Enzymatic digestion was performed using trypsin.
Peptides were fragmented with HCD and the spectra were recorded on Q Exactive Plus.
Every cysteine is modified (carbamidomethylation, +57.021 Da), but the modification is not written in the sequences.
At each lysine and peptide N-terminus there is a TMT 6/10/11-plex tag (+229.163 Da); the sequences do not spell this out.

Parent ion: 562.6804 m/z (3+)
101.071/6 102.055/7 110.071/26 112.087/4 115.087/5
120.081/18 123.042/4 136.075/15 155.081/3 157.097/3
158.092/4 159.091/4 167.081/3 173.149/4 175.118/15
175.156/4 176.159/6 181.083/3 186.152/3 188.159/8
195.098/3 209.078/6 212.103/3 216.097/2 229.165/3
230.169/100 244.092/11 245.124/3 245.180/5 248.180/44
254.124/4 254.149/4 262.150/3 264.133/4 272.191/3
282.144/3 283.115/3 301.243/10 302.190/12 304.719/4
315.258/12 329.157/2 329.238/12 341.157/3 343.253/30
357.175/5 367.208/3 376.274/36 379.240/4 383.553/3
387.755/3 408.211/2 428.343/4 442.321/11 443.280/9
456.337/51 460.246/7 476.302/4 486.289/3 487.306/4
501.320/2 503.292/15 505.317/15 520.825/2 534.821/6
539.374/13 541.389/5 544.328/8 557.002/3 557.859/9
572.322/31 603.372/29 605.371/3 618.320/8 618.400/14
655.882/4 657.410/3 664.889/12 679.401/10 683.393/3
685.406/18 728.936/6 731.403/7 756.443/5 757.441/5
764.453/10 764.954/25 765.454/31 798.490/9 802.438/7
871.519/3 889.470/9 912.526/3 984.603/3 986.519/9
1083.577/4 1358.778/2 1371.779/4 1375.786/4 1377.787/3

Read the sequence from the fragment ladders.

Neutral precursor mass: 1685.019 Da, from m/z 562.6804 at charge 3+.

Starting from water plus a proton (19.018), the y series reads from the C-terminus:
y1 376.274: +357.256 = K(+229.16)
y2 505.317: +129.043 = E
y3 618.400: +113.083 = L/I
From the last y ion to the intact peptide (MH+): 1067.63 = a gap of unknown composition

Starting from a proton (1.007), the b series reads from the N-terminus:
b1 329.238: +328.231 = V with the terminal +229.16
b2 443.280: +114.042 = N
b3 572.322: +129.042 = E
b4 685.406: +113.084 = L/I
b5 798.490: +113.084 = L/I
b6 912.526: +114.036 = N

Across the two ladders, b 912.526 to the complement of y 618.400: 156.11 = R

Sequence matched: VNEILNRLEK (theoretical mass 1685.024 Da). The steps do not tell L from I, so the letters chosen there are not shown by the ladders.

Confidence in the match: 99%
Matched peaks:
ion	m/z
y1	376.274
y2	505.317
y3	618.400
y4++	387.755
y6++	501.320
y7++	557.859
y9++	679.401
b1	329.238
b2	443.280
b3	572.322
b4	685.406
b5	798.490
b6	912.526
b7++	534.821
b9++	655.882
y2-H2O	487.306
y4-NH3++	379.240
y5-NH3	871.519
y6-NH3	984.603
a1	301.243
a3	544.328
a4	657.410
parent-NH3+++	557.002
int(NEI)	357.175
imm E	102.055
imm R-NH3	112.087
whole tag	230.169